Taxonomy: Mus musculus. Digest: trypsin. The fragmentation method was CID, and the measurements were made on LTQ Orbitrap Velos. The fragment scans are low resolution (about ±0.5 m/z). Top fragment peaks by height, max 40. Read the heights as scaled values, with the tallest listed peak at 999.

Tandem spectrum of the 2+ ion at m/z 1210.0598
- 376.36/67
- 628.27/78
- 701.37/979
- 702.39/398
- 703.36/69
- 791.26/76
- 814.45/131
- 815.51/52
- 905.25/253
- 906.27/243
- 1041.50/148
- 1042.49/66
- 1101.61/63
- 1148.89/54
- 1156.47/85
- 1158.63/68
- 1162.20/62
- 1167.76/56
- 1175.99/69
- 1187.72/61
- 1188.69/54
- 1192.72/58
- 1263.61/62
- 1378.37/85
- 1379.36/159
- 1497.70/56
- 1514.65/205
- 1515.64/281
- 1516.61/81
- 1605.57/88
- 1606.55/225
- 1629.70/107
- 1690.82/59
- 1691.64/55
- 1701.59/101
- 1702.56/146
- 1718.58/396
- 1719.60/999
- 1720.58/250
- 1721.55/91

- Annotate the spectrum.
  376.36 (y1+); 628.27 (b4+); 701.37 (y3+); 702.39 (y3+ M+1); 791.26 (b5+); 814.45 (y4+); 815.51 (y4+ M+1); 905.25 (b6+); 1041.50 (y6+); 1042.49 (y6+ M+1); 1156.47 (y7+); 1263.61 (b9+); 1378.37 (b10+); 1497.70 (y10-NH3+); 1514.65 (y10+); 1605.57 (b12+); 1701.59 (b13-NH3+); 1718.58 (b13+)

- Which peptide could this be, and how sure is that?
  C(nem)HFDYNPFNDNLIPC(nem)K(tmt)
Reliability: 0.99
Next best: nothing close

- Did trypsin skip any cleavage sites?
  None.

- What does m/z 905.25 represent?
  You are looking at b6+ at m/z 905.25, which corresponds to the first 6 residues (CHFDYN), charge 1+.

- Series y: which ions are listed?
  y1, y3, y4, y6, y7 and y10.